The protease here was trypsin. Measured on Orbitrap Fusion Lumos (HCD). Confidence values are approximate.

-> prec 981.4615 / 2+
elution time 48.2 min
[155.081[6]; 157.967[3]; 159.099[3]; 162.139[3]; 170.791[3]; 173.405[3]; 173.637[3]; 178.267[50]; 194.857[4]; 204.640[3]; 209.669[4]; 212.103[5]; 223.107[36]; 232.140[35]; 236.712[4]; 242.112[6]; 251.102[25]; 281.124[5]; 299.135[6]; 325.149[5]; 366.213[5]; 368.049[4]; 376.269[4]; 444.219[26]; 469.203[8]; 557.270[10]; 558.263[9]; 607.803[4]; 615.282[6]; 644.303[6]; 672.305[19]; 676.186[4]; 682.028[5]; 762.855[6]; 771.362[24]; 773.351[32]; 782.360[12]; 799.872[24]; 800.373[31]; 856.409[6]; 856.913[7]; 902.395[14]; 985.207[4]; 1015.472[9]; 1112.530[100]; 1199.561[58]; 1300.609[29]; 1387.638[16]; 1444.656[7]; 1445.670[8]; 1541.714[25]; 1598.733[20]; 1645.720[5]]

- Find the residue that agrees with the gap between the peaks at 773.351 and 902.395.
  The residue mass of glutamate (E) is 129.043, which matches the gap of 129.044.

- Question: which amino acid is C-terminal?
  Residue: arginine (R).

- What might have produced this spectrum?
  SYLGPGSTSPLETGGNPN(deam)GR
Certainty: confident, 99%

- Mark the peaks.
  155.081 (internal GP) | 212.103 (internal NP) | 223.107 (a2) | 232.140 (y2) | 242.112 (internal PGS) | 251.102 (b2) | 299.135 (internal GPGS) | 444.219 (y4) | 557.270 (b6-H2O) | 558.263 (y5) | 615.282 (y6) | 644.303 (b7-H2O) | 672.305 (y7) | 771.362 (y16^2) | 773.351 (y8) | 799.872 (y17^2) | 800.373 (y17^2 M+1) | 856.409 (y18^2) | 856.913 (y18^2 M+1) | 902.395 (y9) | 1015.472 (y10) | 1112.530 (y11) | 1199.561 (y12) | 1300.609 (y13) | 1387.638 (y14) | 1444.656 (y15) | 1445.670 (y15 M+1) | 1541.714 (y16) | 1598.733 (y17)

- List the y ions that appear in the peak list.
  y2, y4, y5, y6, y7, y8, y9, y10, y11, y12, y13, y14, y15, y16, y17 and y18.

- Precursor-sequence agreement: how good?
  m/z (calc) = 981.4636; error = -2.1 ppm.